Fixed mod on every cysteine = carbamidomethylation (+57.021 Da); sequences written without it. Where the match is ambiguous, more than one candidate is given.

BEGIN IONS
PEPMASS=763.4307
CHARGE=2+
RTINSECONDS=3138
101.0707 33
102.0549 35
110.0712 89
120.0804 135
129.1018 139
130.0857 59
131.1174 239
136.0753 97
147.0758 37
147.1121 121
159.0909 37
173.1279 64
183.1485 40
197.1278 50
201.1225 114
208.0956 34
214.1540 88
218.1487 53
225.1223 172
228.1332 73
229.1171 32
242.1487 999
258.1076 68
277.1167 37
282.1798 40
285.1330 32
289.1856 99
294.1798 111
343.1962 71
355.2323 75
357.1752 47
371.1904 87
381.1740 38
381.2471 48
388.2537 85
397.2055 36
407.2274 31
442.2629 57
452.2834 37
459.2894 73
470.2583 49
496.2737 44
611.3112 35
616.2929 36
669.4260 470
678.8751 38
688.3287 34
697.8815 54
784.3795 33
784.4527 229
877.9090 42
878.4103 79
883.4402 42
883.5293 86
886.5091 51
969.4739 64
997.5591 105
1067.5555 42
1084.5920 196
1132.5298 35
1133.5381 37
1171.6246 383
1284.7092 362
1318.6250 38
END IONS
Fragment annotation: 147.11 y1 +K; 218.15 y2 +A; 289.19 y3 +A; 388.25 y4 +V; 459.29 y5 +A; 669.43 y7 +PL; 784.45 y8 +D; 997.56 y10 +NV; 1084.59 y11 +S; 1171.62 y12 +S; 1284.71 y13 +I; 242.15 b2 +IQ; 355.23 b3 +I; 442.26 b4 +S; 129.10 y1-H2O; 130.09 y1-NH3; 201.12 y2-NH3; 697.88 y14-H2O 2+; 225.12 b2-NH3; 214.15 a2; 282.18 internal PLA; 381.25 internal PLAV; 397.21 internal DPLA; 452.28 internal PLAVA; 101.07 imm(Q)
Putative peptide: IQISSNVDPLAVAAK
Conf.: very high
Molecular formula: C67H116N18O22
Calculated mass: 1524.8512 Da
Precursor mass error: -2.8 ppm
Share of listed intensity explained: 65%
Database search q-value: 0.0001
Precursor neutral mass: 1524.847 Da
Residues whose order the peaks leave open: I1-Q2, N6-V7, P9-L10

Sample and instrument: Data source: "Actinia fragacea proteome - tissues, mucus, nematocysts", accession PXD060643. Source species: Actinia fragacea. Recorded for this sample: extract: SDT buffer protein extract, trypsin digest. The protease here was trypsin. Fragmentation by HCD; spectra measured on Q Exactive HF.